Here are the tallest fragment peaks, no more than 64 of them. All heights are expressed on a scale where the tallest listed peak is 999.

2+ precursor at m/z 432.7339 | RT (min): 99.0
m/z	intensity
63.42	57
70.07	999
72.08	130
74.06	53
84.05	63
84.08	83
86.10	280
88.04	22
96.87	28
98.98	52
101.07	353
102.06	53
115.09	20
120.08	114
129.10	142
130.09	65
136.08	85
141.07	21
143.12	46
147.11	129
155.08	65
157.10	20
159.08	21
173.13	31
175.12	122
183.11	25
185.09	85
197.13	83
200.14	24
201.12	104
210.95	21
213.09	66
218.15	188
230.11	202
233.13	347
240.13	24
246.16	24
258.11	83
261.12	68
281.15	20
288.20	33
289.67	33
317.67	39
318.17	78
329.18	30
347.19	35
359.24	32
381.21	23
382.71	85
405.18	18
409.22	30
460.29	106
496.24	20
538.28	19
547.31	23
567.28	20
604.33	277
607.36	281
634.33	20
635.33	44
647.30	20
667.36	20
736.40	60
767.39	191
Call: (cam)-AEFTLAR, 0.85
Monoisotopic mass: 863.4501 Da
Cleavages seen: 6 of 6
Residues whose order the peaks leave open: none
Identified fragments: 175.12 [y1], 246.16 [y2], 359.24 [y3], 460.29 [y4], 607.36 [y5], 736.40 [y6], 258.11 [b2], 405.18 [b3], 101.07 [a1], 230.11 [a2], 74.06 [immonium T], 84.05 [immonium E-H2O], 86.10 [immonium L/I], 102.06 [immonium E], 120.08 [immonium F]

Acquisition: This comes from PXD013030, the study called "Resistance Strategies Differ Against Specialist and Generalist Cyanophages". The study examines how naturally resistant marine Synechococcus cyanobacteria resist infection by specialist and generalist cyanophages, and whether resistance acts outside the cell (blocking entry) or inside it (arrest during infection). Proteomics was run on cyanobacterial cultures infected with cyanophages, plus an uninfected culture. The sample: organism: Synechococcus; treatment: cyanophage infection. Proteins were cut into peptides with trypsin. Tandem mass spectra were obtained on Q Exactive by means of HCD fragmentation.